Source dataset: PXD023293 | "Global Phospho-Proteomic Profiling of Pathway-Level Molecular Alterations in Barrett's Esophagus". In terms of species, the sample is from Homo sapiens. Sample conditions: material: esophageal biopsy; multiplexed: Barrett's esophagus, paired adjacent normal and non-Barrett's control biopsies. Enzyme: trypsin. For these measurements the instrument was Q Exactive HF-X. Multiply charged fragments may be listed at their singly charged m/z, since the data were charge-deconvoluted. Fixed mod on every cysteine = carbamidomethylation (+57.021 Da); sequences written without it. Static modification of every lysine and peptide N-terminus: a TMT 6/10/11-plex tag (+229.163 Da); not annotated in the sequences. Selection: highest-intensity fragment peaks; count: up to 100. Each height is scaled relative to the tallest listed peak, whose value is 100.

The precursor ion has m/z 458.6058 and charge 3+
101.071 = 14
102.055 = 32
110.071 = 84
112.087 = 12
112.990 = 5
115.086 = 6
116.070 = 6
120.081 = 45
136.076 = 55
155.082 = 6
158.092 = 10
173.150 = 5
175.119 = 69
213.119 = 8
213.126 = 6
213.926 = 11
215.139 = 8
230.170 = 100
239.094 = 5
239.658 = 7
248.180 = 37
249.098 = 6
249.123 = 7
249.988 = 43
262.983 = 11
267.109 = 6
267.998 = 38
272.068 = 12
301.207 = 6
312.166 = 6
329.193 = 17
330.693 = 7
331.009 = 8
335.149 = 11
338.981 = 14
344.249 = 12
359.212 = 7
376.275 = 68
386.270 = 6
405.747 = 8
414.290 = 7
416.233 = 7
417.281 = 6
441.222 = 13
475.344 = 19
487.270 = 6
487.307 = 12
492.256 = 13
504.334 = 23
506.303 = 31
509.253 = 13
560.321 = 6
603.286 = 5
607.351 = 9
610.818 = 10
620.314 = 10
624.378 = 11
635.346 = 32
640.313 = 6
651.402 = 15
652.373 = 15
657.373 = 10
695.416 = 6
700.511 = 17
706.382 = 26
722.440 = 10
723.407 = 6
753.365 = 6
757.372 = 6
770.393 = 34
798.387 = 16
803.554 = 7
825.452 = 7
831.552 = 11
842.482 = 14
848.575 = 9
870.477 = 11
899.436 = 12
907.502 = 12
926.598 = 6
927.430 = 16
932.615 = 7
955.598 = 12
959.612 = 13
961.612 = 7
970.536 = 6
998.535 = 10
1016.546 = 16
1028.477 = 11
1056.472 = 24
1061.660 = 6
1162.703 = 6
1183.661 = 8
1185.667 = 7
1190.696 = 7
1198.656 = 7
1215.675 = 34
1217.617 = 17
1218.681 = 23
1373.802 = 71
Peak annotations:
| m/z | ion |
|---|---|
| 101.071 | immonium Q |
| 102.055 | immonium E |
| 110.071 | immonium H |
| 112.087 | immonium R-NH3 |
| 120.081 | immonium F |
| 230.170 | cleaved tag |
| 376.275 | y1 |
| 386.270 | b1 |
| 487.307 | y2-NH3 |
| 504.334 | y2 |
| 506.303 | b2-NH3 |
| 624.378 | a3 |
| 635.346 | b3-NH3 |
| 651.402 | y3 |
| 652.373 | b3 |
| 695.416 | a4 |
| 706.382 | b4-NH3 |
| 722.440 | y4 |
| 723.407 | b4 |
| 842.482 | a5 |
| 870.477 | b5 |
| 970.536 | y6-H2O |
| 998.535 | b6 |
| 1373.802 | precursor |
Matches:
  RHEAFQK (confidence 98%)
PTMs: only the fixed ones
Monoisotopic mass: 1372.7981 Da
Bonds covered: 5 of 6
Protein: Spectrin beta chain, non-erythrocytic 2 (SPTBN2, O15020)
Observed mass: 1372.796 Da
Stretches of unproven order: H2-E3